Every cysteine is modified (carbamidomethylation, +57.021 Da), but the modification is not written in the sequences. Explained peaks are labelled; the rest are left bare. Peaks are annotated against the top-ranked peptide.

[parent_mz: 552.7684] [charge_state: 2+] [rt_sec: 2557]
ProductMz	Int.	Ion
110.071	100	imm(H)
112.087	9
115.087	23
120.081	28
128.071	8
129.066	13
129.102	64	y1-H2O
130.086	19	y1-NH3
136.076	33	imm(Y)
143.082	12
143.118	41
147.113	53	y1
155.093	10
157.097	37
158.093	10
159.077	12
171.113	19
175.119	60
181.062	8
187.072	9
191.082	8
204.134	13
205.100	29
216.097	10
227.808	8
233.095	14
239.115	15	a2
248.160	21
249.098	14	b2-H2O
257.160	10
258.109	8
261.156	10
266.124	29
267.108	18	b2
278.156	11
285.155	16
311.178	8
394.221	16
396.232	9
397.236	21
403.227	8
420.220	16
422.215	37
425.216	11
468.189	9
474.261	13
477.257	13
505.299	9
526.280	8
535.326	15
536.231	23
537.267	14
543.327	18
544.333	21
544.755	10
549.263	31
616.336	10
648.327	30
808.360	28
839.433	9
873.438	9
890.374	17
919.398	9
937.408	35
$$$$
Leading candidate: HEAEITNYK (0.90)
Modified residues: none
Elemental formula: C48H73N13O17
Monoisotopic mass: 1103.5247 Da
Matched intensity: 25%
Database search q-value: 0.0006
Protein: A-kinase anchor protein 9 (Akap9, Q70FJ1)
Protein positions: 568-576
Taxon: Mus musculus
Precursor neutral mass: 1103.522 Da
Order taken from the database: H1-E2, A3-Y8

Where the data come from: Species: Mus musculus. For digestion, trypsin was used. Instrument and fragmentation method: Orbitrap Exploris 480, HCD.